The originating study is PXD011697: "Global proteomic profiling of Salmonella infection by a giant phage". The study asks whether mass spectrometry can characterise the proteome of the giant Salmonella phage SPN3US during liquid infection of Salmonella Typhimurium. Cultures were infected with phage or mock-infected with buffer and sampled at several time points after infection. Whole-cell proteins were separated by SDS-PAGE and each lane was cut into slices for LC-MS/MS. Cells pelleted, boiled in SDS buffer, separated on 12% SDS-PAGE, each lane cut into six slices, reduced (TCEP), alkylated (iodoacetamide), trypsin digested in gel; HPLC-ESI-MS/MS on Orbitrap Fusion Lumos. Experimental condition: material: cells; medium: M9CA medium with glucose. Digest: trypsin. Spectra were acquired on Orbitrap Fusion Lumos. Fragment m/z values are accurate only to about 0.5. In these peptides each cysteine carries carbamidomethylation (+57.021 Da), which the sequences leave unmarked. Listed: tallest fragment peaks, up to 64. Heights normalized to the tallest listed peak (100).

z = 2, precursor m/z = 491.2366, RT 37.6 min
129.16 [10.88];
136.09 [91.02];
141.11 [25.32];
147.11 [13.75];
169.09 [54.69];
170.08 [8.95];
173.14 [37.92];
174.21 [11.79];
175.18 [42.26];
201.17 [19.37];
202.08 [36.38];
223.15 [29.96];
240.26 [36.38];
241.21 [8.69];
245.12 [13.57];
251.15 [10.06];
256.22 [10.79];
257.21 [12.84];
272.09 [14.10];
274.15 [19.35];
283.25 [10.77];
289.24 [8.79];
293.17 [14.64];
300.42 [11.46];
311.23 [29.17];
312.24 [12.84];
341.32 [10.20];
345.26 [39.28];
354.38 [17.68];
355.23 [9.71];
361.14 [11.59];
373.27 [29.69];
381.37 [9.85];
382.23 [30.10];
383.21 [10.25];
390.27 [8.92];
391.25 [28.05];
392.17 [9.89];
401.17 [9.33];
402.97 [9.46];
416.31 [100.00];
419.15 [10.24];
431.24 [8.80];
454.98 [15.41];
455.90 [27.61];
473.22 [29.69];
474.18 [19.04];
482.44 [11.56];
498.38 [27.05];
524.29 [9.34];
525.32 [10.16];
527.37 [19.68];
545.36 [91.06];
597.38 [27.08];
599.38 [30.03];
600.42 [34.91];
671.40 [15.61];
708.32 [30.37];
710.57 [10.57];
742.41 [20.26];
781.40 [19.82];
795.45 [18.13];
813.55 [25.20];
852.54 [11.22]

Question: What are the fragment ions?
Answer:
175.18 y1
345.26 y3
416.31 y4
545.36 y5
795.45 y7
852.54 y8
257.21 y2-NH3
527.37 y5-H2O
169.09 b2-H2O
419.15 b4-H2O
256.22 y2-H2O or b3-H2O
274.15 b3 or y2
708.32 y6 or b7
482.44 prec-H2O 2+
136.09 imm. Y

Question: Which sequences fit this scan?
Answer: EGSYEAAVR
Probability correct: 99%
Close rivals: none

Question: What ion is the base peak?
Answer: The signal at m/z 416.31 is annotated y4: the last 4 residues (AAVR), charge 1+.

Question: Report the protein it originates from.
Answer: Putative radical SAM superfamily protein 1 (SPN3US_0163, G5DEQ6), residues 148 to 156.

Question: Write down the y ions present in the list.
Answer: y1, y3, y4, y5, y7 and y8.

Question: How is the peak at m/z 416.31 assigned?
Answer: m/z 416.31 is assigned as y4, that is, the last 4 residues (AAVR), charge 1+.